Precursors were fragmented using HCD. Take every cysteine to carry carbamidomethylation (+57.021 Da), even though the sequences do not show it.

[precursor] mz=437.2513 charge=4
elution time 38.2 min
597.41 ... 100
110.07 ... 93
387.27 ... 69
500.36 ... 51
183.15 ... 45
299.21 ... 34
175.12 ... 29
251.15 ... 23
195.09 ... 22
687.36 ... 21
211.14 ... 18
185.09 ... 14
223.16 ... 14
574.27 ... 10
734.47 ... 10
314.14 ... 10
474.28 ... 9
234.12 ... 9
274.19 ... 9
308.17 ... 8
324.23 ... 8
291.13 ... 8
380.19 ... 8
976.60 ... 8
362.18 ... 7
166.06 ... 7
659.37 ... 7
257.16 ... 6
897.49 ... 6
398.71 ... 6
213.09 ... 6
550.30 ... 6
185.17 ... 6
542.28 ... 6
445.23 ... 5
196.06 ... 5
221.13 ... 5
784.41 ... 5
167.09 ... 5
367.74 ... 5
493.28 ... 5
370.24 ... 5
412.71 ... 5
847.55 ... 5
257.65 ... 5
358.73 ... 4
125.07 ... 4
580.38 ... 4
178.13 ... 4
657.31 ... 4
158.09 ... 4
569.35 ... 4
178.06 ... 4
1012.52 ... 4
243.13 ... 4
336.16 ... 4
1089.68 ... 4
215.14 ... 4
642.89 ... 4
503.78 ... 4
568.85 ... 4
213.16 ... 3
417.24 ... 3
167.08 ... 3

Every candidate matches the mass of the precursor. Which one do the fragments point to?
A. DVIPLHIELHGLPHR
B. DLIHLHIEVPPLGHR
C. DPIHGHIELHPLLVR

C, peptide DPIHGHIELHPLLVR. b and y ions matched to peaks: 1 for A, 1 for B and 15 for C.

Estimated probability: 0.99
Explained peaks:
y1 +R: 175.12
y2 +V: 274.19
y3 +L: 387.27
y4 +L: 500.36
y5 +P: 597.41
y5^2: 299.21
y6 +H: 734.47
y6^2: 367.74
y7 +L: 847.55
y8 +E: 976.60
y9 +I: 1089.68
y12^3 +HGH: 474.28
b2 +DP: 213.09
b6: 657.31
b9 +IEL: 1012.52
y1-NH3: 158.09
y2-NH3: 257.16
y3-NH3: 370.24
y5-NH3: 580.38
a2: 185.09
int(HG-CO): 167.09
int(PI-CO): 183.15
int(LV-CO): 185.17
int(HG): 195.09
int(PI): 211.14
int(LV): 213.16
int(IE-CO): 215.14
int(IH-CO): 223.16
int(IE): 243.13
int(IH): 251.15
int(IHG): 308.17
int(PLL): 324.23
int(HIE-H2O): 362.18
int(HIE): 380.19
int(IHGH): 445.23
int(HIEL): 493.28
int(PIHGH): 542.28
immonium H: 110.07